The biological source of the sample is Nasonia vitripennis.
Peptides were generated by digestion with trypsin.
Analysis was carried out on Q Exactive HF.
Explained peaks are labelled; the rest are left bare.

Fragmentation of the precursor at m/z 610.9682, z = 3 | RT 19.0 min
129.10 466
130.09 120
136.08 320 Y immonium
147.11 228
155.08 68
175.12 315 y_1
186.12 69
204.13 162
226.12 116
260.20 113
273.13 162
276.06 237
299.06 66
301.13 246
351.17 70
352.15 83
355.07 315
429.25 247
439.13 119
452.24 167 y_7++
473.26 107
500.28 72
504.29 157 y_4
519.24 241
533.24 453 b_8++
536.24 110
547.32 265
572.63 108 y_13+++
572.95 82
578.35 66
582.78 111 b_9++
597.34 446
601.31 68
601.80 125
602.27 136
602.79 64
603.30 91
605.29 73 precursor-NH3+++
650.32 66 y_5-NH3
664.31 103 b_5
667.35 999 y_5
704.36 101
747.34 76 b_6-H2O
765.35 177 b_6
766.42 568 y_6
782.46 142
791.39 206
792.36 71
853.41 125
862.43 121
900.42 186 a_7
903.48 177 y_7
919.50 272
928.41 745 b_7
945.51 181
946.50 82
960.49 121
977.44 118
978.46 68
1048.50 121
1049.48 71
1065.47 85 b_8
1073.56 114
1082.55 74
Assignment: DRTQYTYHVYSNKR, probability 99%
Calculated mass: 1829.8809 Da
Mass error: +1.0 ppm
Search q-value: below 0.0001
Protein's organism: Nasonia vitripennis
Measured neutral mass: 1829.883 Da